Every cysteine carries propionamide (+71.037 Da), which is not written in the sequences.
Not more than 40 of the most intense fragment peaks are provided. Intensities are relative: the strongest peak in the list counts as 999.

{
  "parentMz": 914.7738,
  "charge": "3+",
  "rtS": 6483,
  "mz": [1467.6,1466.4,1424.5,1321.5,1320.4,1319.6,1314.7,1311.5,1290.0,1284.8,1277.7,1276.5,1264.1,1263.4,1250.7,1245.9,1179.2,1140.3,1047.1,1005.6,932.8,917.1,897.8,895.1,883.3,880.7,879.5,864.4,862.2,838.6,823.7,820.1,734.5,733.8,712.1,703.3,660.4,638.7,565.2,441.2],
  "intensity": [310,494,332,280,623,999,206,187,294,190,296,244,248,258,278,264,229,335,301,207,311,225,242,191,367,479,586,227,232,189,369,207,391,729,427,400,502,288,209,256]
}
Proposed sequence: MGKSSIEVESVEFPEDVTQADFVAK, fairly high, 90%
PTMs: none
Chemical formula: C120H188N28O43S
Explained intensity: 50%
Residues the ladder does not order: M1-G2, K3-E7, V8-E12, P14-D16, T18-Q19, A20-D21, F22-V23, A24-K25
Peak labels:
879.5 → y8
1319.6 → y12
660.4 → y12 2+
733.8 → y13 2+
1005.6 → y18 2+
1277.7 → y23 2+
1276.5 → b12
638.7 → b12 2+
712.1 → b13 2+
883.3 → b16 2+
932.8 → b17 2+
1047.1 → b19 2+
1140.3 → b21 2+
1263.4 → b23 2+
1290.0 → b24-H2O 2+ or b24-NH3 2+
1320.4 → y12 iso1

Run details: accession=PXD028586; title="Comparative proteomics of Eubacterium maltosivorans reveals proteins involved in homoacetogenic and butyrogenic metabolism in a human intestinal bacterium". The sample under study is from Eubacterium maltosivorans. Experimental condition: material: cells; time: late exponential phase. Proteolytic enzyme: trypsin. Mass spectrometer LTQ Orbitrap, fragmentation CID. MS2 resolution: low (0.5 m/z tolerance).